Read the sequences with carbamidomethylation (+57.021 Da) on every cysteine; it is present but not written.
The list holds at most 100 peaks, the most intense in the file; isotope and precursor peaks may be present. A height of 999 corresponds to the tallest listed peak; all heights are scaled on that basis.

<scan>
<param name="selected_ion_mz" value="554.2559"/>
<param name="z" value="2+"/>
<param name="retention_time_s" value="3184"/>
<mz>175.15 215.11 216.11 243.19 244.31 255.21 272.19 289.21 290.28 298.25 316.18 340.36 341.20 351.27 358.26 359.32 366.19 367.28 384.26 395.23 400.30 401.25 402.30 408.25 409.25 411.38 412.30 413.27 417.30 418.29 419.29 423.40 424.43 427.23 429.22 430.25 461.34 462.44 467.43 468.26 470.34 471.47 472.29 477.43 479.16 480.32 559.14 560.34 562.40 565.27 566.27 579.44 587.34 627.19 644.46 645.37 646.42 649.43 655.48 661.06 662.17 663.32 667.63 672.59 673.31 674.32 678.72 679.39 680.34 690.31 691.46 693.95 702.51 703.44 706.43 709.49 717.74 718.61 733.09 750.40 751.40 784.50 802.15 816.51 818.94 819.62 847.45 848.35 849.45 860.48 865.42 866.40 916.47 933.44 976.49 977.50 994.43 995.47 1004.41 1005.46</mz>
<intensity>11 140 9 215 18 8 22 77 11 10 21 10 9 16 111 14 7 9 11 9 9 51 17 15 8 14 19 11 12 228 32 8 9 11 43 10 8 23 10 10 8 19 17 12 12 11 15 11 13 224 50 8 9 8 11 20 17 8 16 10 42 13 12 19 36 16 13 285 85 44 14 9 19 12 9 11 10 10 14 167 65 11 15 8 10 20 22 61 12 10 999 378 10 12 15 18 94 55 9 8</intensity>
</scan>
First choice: IEDANFENR [0.99]
PTMs: none; Molecular formula: C46H70N14O18; Precursor error: -1.8 ppm; Share of listed intensity explained: 78%; Cleavages seen: 7 of 8; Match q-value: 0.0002; Observed mass: 1106.497 Da; Residues whose order the peaks leave open: N8-R9
Annotation: 215.11 is a2 | 243.19 is b2 | 272.19 is y2-NH3 | 289.21 is y2 | 358.26 is b3 | 359.32 is b3 M+1 | 418.29 is y3 | 419.29 is y3 M+1 | 429.22 is b4 | 430.25 is b4 M+1 | 565.27 is y4 | 566.27 is y4 M+1 | 673.31 is b6-NH3 | 674.32 is b6-NH3 M+1 | 679.39 is y5 | 680.34 is y5 M+1 | 690.31 is b6 | 691.46 is b6 M+1 | 750.40 is y6 | 751.40 is y6 M+1 | 847.45 is y7-H2O | 848.35 is y7-NH3 | 849.45 is y7-NH3 M+1 | 865.42 is y7 | 866.40 is y7 M+1 | 994.43 is y8 | 995.47 is y8 M+1

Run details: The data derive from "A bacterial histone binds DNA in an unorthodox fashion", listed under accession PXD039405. The sample: organism: Bdellovibrio bacteriovorus; material: cells; extract: sucrose gradient top fraction (soluble cytosolic proteins); method: LTQ Orbitrap Velos, CID, 120 min stepped gradient. Peptides were produced with trypsin as the protease. Precursors were fragmented using CID. Fragments were measured at unit resolution, so match them within 0.5 m/z.